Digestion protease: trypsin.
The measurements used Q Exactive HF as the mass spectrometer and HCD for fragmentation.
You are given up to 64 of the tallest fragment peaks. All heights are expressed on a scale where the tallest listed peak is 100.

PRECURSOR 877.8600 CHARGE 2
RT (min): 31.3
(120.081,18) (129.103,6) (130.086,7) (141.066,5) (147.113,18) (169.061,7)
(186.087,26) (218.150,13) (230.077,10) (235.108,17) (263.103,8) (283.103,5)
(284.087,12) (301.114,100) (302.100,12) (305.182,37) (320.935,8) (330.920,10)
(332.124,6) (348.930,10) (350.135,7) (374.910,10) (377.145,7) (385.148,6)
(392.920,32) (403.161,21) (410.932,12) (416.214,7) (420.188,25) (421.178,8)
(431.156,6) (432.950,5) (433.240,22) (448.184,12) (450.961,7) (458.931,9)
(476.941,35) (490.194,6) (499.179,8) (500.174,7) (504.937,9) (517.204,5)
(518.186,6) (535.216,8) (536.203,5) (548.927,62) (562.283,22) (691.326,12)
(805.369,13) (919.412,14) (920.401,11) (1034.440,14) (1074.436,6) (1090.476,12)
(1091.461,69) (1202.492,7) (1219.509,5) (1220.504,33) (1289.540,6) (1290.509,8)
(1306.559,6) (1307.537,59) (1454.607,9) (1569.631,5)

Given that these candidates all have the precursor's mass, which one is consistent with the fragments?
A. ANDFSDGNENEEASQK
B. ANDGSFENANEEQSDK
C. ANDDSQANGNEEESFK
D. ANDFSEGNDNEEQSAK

Answer: D (ANDFSEGNDNEEQSAK). How many b and y ions does each candidate match? 13 for A, 7 for B, 5 for C and 18 for D.

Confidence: near certain
Annotation:
ion	m/z
b3	301.11
y10	1091.46
y12	1307.54
y3	305.18
y11	1220.50
b2	186.09
a4	420.19
y5	562.28
y4	433.24
imm F	120.08
y1	147.11
FS internal	235.11
y9	1034.44
y2	218.15
y7	805.37
b4	448.18
y6	691.33
b3-NH3	284.09
y8	920.40
ND internal	230.08
y13	1454.61
DF internal	263.10
b5	535.22
y12-NH3	1290.51
b2-NH3	169.06
DFS internal	350.14
NDF internal	377.15
y11-H2O	1202.49
y4-NH3	416.21
y1-NH3	130.09
DFS-H2O internal	332.12
b4-NH3	431.16
b5-NH3	518.19
y1-H2O	129.10
y10-NH3	1074.44
y14	1569.63
b3-H2O	283.10
b5-H2O	517.20